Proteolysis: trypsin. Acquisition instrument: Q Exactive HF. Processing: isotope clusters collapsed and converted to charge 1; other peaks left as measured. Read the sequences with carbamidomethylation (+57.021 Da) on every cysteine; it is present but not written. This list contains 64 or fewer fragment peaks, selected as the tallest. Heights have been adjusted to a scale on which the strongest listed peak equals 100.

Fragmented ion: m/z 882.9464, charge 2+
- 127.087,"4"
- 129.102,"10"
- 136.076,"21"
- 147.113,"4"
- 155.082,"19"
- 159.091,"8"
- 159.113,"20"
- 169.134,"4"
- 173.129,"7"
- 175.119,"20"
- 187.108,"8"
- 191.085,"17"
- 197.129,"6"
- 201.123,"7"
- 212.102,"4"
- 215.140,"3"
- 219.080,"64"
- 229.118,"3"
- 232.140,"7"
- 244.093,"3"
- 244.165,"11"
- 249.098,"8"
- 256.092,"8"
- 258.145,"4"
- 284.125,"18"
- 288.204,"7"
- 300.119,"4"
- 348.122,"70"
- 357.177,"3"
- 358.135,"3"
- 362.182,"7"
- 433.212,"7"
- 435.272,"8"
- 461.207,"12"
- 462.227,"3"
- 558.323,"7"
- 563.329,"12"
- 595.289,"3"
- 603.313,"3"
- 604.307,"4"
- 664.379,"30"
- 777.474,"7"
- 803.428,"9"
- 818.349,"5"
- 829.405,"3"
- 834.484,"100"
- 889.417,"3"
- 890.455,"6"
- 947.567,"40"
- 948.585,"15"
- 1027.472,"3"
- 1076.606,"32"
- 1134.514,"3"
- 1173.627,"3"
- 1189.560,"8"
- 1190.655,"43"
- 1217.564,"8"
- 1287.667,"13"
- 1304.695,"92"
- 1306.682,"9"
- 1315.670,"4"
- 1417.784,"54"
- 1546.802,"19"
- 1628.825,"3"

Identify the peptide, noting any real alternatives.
{"M(ox)AEINNEIGLTQFLR": "strong, 90%"}

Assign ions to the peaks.
y1 = 175.119; y2 = 288.204; y3 = 435.272; y4 = 563.329; y5 = 664.379; y7 = 834.484; y8 = 947.567; y9 = 1076.606; y10 = 1190.655; y11 = 1304.695; y12 = 1417.784; b2 = 219.080; b3 = 348.122; b4 = 461.207; y10-NH3 = 1173.627; y11-NH3 = 1287.667; b2-CH4SO = 155.082; b3-CH4SO = 284.125; a2 = 191.085; a4 = 433.212; LT-H2O internal = 197.129; LT internal = 215.140; NE internal = 244.093; EIN internal = 357.177; NNE internal = 358.135

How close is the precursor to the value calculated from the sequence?
Theory gives m/z 882.9511; the error is then -5.3 ppm.